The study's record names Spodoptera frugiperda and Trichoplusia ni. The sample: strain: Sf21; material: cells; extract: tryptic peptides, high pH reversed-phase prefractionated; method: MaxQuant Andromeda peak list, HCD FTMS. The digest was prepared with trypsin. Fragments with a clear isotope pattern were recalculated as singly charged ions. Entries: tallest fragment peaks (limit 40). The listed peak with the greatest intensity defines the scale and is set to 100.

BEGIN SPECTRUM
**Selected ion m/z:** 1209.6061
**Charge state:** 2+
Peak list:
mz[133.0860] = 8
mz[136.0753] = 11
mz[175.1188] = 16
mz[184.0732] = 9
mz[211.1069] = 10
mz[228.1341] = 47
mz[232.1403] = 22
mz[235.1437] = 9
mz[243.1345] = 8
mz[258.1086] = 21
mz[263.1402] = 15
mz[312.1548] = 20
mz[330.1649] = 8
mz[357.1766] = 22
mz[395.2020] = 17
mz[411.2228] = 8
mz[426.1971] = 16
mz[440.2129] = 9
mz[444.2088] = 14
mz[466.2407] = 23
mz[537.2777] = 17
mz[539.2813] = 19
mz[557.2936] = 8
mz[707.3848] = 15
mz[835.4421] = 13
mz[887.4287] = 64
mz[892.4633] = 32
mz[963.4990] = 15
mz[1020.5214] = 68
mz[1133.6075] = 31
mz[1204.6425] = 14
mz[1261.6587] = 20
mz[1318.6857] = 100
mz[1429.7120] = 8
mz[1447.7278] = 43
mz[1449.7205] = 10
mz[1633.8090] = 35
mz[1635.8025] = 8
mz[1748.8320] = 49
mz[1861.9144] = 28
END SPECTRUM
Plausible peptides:
1. VQESIIDWEGGALGAGGAGLAAYGR | 85%
2. VQESILDWEGGALGAGGAGLAAYGR | 15%
Leucine and isoleucine cannot be told apart here.
Chemical formula: C106H164N30O35
Calculated monoisotopic mass: 2417.1975 Da
Explained intensity: 84%
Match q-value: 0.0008
Measured neutral mass: 2417.198 Da
Stretches of unproven order: V1-Q2, G17-A18, G19-L20
Fragment matches (best match): {"136.0753": "imm Y", "175.1188": "y1", "211.1069": "b2-NH3", "228.1341": "b2", "232.1403": "y2", "258.1086": "QE internal", "312.1548": "ESI-H2O internal", "330.1649": "ESI internal", "357.1766": "b3", "395.2020": "y3", "426.1971": "b4-H2O", "444.2088": "b4", "466.2407": "y4", "537.2777": "y5", "539.2813": "b5-H2O", "557.2936": "b5", "707.3848": "y7", "835.4421": "y9", "892.4633": "y10", "963.4990": "y11", "1020.5214": "y12", "1133.6075": "y13", "1204.6425": "y14", "1261.6587": "y15", "1318.6857": "y16", "1429.7120": "y17-H2O", "1447.7278": "y17", "1633.8090": "y18", "1748.8320": "y19", "1861.9144": "y20"}